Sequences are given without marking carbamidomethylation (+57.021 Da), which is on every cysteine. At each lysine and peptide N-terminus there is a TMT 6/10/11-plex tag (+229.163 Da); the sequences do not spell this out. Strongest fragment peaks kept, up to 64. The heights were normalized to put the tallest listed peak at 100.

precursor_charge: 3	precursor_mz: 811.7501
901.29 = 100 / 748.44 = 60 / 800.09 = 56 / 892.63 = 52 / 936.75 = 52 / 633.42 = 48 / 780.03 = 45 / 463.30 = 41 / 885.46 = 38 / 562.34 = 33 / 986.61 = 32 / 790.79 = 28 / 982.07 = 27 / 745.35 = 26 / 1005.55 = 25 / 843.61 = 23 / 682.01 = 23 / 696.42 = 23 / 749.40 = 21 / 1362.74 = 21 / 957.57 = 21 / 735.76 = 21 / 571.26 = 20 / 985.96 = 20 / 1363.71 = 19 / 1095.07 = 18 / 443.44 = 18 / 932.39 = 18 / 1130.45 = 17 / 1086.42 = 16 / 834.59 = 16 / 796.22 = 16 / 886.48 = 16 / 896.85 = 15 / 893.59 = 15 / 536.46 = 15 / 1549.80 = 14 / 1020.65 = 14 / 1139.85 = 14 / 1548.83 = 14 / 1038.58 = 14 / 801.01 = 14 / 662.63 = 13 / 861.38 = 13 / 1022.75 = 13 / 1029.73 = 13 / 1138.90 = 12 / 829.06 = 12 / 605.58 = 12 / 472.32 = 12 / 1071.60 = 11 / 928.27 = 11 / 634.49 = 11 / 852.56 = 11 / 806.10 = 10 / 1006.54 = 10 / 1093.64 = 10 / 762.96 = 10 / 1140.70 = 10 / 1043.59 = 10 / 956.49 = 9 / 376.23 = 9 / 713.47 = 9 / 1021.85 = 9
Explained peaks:
y1 +K	376.23
y2 +S	463.30
y3 +V	562.34
y4 +A	633.42
y5 +D	748.44
y6 +H	885.46
y6++	443.44
y7 +W	1071.60
y7++	536.46
y15++	1022.75
b4	745.35
b6 +FI	1005.55
b9 +NNE	1362.74
b9++	682.01
b10 +W	1548.83
b11++ +H	843.61
b13++ +DA	936.75
b14++ +V	985.96
b15++ +S	1029.73
b11-H2O++	834.59
b15-H2O++	1020.65
b12++ or y13++	901.29
y4 M+1	634.49
y5 M+1	749.40
y6 M+1	886.48
b6 M+1	1006.54
b9 M+1	1363.71
b10 M+1	1549.80
Proposed peptide: CNQIFINNEWHDAVSK
P(correct): 0.99
Also possible: none
Elemental formula: C102[13C]8H167N27[15N]2O31S; Monoisotopic mass: 2432.2313 Da; Intensity explained: 53%; Cleavages seen: 10 of 15; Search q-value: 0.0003; Taxon: Rattus norvegicus; Peptide ends: one end was not made by the enzyme

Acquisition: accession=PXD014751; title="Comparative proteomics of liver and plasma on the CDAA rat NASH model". The sample was prepared from Rattus norvegicus. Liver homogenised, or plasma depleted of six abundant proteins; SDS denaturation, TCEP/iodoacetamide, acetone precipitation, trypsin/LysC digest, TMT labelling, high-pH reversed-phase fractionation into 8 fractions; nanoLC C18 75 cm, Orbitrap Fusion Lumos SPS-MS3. Experimental condition: strain: Han Wistar (RjHan:WI); time: 12 weeks on diet; diet: CDAA and CSAA animals mixed in one TMT plex. The proteins were cleaved with trypsin. Spectra were recorded on Orbitrap Fusion Lumos using CID fragmentation. Fragment m/z values are accurate only to about 0.5.